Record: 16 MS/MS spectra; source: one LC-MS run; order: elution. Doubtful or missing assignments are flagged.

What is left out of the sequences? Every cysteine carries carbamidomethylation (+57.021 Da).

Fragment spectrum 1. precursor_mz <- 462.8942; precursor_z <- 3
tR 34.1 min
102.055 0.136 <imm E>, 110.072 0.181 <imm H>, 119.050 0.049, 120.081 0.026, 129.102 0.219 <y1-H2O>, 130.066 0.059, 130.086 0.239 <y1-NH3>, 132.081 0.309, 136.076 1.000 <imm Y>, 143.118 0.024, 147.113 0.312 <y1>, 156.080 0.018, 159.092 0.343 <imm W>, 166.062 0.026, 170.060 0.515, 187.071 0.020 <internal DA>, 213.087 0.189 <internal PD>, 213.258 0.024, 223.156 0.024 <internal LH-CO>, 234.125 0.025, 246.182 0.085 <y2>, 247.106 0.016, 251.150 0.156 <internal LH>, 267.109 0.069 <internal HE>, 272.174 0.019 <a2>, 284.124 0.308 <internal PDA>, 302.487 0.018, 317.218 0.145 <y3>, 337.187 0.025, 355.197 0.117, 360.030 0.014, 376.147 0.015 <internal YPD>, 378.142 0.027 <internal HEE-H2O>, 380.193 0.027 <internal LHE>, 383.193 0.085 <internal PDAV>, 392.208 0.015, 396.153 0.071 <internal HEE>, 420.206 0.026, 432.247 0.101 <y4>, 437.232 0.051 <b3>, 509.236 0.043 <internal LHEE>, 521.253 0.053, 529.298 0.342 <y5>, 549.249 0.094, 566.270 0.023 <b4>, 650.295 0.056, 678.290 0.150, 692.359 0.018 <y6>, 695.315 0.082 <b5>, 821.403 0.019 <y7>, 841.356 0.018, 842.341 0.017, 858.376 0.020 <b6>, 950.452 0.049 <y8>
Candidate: WLHEEYPDAVK
Chance of being right: 99%

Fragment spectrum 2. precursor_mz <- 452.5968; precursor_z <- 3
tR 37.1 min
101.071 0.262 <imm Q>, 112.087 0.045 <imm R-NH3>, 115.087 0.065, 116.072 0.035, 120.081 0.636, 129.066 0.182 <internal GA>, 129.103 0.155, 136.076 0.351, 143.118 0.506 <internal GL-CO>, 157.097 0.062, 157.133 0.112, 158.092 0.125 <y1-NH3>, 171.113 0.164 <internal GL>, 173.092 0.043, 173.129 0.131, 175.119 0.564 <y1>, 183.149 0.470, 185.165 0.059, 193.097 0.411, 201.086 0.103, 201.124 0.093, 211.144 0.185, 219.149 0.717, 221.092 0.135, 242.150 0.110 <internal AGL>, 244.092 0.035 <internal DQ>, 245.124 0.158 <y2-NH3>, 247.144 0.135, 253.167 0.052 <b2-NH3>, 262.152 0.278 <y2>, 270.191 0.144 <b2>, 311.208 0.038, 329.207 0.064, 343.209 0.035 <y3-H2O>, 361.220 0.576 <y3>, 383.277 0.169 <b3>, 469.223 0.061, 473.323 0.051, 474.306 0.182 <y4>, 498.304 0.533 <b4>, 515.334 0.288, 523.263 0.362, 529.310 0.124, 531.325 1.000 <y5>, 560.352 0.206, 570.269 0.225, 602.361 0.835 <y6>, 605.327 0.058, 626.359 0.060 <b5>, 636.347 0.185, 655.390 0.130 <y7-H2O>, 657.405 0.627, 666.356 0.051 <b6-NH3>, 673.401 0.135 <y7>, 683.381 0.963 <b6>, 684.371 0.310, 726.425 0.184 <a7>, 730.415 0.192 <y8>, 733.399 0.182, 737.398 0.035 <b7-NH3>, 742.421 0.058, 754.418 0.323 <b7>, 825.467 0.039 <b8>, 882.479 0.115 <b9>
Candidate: RLLDQGAAGLVSR
Chance of being right: 99%

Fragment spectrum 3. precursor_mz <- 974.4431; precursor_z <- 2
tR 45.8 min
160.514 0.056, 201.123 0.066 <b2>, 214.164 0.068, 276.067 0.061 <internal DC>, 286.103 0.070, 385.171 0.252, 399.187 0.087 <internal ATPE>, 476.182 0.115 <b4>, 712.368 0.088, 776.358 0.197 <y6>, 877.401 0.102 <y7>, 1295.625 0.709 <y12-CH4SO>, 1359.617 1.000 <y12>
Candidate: VTDCIPADQATPEDLM[Oxidation]R
Chance of being right: 90%

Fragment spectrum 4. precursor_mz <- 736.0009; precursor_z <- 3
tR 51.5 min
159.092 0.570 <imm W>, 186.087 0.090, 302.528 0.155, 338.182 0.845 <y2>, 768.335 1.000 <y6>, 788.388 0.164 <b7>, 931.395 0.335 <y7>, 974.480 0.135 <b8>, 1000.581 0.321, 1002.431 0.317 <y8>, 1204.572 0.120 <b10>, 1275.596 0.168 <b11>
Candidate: LRESSQSWTEAYPSMDYR
Chance of being right: 90%

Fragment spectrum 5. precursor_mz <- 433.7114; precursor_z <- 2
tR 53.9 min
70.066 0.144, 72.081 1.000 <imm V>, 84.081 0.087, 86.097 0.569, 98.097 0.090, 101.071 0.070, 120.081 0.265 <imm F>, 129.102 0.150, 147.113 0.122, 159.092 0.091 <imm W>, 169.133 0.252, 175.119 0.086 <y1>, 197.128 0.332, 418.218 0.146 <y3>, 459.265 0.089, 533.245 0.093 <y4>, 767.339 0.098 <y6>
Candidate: VSFDWGR
Chance of being right: 98%

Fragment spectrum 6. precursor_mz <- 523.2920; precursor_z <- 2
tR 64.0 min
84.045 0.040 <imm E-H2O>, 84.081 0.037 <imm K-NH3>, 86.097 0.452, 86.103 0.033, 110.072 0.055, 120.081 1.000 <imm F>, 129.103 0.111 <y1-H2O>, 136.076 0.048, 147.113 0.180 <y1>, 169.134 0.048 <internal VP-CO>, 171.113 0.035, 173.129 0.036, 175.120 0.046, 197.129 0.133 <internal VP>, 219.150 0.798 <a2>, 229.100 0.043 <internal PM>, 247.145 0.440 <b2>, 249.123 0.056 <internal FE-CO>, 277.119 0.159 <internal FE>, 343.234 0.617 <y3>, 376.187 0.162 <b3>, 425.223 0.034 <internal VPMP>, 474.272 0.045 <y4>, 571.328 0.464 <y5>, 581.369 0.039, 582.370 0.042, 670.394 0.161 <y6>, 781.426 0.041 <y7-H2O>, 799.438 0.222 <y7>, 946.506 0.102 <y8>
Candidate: VFEVPMPVK
Chance of being right: 99%

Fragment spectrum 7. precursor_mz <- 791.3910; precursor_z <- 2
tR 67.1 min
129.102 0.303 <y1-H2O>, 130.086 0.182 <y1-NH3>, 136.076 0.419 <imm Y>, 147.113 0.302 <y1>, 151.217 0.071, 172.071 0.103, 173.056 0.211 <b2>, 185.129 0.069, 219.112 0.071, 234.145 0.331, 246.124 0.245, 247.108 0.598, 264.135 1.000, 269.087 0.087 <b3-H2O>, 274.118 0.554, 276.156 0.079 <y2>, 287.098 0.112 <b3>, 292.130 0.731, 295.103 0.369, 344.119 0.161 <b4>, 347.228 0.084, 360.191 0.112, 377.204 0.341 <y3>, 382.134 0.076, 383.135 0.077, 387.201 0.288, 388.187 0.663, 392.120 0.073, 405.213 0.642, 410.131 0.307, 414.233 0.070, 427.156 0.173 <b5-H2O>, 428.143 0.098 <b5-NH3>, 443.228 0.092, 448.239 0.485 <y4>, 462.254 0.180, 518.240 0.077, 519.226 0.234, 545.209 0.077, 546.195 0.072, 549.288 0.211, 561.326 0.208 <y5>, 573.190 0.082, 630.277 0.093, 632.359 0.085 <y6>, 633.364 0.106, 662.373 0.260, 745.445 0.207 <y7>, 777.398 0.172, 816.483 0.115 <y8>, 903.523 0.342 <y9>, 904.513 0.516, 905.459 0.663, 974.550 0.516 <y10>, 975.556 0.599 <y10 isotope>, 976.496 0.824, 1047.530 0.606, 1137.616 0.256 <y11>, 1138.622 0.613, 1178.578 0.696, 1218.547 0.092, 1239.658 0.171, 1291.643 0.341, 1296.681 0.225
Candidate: DGNGTYASALAIATEK
Chance of being right: 99%

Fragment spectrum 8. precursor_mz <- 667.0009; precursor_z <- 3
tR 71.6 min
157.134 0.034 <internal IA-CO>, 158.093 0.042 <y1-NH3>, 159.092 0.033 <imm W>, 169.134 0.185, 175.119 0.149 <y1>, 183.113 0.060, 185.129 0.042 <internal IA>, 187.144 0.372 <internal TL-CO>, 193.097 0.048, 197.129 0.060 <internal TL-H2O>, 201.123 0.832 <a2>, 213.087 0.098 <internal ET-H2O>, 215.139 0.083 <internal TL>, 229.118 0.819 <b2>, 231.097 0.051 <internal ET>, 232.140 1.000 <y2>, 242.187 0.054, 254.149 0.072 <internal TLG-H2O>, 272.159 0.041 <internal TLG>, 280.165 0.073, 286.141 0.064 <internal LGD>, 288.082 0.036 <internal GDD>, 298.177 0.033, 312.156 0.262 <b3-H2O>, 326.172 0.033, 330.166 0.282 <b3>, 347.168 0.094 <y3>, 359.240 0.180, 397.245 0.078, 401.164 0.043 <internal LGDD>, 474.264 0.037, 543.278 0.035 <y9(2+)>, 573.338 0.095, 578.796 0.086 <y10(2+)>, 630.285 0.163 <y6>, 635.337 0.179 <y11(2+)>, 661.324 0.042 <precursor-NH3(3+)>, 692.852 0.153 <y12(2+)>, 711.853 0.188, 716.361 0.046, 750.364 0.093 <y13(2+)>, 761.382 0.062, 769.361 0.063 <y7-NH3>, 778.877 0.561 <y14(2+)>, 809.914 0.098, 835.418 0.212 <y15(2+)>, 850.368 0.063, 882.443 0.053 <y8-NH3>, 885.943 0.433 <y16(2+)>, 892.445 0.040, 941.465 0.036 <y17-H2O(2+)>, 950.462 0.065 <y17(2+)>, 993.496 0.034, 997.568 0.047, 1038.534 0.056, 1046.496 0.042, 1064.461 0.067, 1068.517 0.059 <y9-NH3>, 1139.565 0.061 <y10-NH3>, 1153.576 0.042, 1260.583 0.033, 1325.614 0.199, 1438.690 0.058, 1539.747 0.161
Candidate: VETLGDDIAWIRPGEDGR
Chance of being right: 99%

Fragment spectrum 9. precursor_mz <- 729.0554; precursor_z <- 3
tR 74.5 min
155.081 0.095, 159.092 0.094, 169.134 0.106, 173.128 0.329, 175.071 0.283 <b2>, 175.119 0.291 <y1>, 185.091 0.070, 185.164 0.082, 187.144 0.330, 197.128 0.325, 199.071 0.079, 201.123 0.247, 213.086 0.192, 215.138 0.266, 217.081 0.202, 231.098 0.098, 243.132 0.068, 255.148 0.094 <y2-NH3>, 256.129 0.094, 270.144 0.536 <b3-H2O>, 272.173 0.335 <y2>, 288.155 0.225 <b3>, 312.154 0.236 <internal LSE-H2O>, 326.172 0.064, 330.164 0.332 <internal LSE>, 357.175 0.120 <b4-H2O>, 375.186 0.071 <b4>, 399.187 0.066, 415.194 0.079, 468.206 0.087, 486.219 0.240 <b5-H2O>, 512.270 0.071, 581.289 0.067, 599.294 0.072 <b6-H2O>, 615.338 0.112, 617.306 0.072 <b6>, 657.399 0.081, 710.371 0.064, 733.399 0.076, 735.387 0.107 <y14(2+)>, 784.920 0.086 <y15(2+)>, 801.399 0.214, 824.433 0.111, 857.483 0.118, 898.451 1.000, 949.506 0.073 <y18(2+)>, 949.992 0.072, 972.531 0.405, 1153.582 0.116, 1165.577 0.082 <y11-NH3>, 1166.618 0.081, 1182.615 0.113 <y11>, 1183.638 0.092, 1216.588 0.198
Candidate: SSLSELVSSLPTSGEVSPRPR
Chance of being right: 90%

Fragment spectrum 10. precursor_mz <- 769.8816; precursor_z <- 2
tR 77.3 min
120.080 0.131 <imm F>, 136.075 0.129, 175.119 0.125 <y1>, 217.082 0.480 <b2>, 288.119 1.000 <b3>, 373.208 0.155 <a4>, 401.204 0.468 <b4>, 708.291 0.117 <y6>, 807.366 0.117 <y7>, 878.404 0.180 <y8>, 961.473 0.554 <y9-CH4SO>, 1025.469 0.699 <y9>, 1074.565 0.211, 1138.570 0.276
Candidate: TDAILFAVEEGM[Oxidation]AR
Chance of being right: 99%

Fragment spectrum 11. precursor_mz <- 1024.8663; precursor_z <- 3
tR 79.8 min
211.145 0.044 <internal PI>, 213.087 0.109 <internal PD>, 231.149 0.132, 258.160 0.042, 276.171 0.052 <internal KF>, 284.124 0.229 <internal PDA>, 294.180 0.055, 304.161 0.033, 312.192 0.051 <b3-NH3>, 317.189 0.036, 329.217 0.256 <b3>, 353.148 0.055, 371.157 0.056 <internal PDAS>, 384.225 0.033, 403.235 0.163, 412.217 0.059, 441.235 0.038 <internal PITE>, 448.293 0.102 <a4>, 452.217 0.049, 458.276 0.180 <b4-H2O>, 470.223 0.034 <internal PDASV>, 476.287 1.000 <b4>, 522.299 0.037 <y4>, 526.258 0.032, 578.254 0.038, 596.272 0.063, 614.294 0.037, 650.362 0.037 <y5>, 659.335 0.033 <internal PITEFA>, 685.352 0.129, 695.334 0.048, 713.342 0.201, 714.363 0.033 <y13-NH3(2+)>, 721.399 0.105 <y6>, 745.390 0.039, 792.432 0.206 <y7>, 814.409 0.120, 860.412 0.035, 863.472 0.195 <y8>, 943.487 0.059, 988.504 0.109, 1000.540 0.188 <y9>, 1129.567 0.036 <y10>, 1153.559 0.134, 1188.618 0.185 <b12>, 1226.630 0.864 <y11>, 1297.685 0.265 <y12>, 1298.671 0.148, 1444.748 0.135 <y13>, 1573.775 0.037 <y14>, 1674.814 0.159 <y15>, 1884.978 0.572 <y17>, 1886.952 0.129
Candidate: TVKFPDASVSGVPITEFAPEHAAAQAYLR
Chance of being right: 99%

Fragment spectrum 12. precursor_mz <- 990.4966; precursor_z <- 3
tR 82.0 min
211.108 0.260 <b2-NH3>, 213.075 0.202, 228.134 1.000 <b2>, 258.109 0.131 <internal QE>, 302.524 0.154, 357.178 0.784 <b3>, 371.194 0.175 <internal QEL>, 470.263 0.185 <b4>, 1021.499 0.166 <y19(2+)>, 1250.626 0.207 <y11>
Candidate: VQELMDLVGLNPAHSDRFPQAFSGGQR
Chance of being right: 60%
Other contenders: another sequence or form - 40%

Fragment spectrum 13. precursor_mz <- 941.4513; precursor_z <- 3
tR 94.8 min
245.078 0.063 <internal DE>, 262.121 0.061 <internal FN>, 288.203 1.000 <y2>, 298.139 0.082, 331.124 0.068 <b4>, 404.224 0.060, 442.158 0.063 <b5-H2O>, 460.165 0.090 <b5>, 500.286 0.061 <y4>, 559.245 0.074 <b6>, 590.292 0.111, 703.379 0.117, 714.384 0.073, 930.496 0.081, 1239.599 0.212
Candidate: SGADEVFLWDGTPGDSFNTGLRPDLR
Chance of being right: 60%
Other contenders: another sequence or form - 40%

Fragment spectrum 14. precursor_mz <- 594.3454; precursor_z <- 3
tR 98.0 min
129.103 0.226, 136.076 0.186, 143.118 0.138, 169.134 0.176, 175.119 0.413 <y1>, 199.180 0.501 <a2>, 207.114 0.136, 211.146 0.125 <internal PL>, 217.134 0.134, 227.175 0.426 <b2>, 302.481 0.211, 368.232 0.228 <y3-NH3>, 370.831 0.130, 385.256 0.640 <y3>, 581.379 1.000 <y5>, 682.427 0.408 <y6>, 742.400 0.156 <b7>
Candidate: ILVETDAPFLTPVPLR
Chance of being right: 90%

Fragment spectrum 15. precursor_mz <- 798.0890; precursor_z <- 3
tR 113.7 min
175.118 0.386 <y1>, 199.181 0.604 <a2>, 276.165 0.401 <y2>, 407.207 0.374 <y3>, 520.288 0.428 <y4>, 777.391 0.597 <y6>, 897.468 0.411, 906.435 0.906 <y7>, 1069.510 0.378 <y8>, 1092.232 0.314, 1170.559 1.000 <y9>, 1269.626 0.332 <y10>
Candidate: LLPGVTLSENVVTYEEQIMTR
Chance of being right: 90%

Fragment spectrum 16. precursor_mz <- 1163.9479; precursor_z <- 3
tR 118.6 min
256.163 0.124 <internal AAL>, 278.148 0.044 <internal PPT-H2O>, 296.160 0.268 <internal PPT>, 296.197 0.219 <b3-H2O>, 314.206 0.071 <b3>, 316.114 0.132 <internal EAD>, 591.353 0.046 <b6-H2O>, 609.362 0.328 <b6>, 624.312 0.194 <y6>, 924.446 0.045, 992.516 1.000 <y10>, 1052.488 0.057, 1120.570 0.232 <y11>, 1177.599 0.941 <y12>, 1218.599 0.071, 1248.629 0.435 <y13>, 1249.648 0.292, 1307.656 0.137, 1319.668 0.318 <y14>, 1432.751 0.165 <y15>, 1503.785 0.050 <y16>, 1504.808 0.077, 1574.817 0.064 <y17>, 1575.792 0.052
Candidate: VTLPPTPPATAGIEADEAALAALAAGQPATVSASGFR
Chance of being right: 90%

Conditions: In terms of species, the sample is from Microbacterium sp. The digestion used trypsin. Recorded on Q Exactive HF.